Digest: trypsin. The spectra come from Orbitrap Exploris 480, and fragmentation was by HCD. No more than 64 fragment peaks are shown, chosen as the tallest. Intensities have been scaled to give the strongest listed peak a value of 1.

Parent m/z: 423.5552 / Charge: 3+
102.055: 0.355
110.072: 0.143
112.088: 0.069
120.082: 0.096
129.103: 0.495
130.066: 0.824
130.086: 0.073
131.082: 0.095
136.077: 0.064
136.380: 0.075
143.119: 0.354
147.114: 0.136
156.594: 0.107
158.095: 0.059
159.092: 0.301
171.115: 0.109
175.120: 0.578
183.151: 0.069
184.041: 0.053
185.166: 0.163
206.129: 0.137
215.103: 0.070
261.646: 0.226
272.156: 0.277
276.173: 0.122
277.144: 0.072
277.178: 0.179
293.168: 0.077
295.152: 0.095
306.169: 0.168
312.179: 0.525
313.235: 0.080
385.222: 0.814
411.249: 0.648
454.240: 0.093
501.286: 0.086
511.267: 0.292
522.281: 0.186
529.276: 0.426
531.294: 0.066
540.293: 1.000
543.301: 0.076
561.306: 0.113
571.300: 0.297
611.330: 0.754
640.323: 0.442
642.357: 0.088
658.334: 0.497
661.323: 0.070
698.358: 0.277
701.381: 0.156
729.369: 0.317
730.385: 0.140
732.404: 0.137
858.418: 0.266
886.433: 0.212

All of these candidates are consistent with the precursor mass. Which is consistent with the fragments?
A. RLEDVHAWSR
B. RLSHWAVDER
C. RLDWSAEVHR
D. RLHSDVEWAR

RLDWSAEVHR, option C. How many b and y ions does each candidate match? 1 for A, 2 for B, 14 for C and 1 for D.

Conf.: strong, 90%
Peak assignments:
mz,ion
102.055,imm E
110.072,imm H
112.088,imm R-NH3
156.594,y2++
158.095,y1-NH3+
159.092,imm W
175.120,y1+
206.129,y3++
261.646,y4-H2O++
295.152,y2-NH3+
306.169,y5++
312.179,y2+
385.222,b3+
411.249,y3+
522.281,y4-H2O+
540.293,y4+
571.300,b4+
611.330,y5+
640.323,b5-H2O+
658.334,b5+
698.358,y6+
701.381,a6+
729.369,b6+
858.418,b7+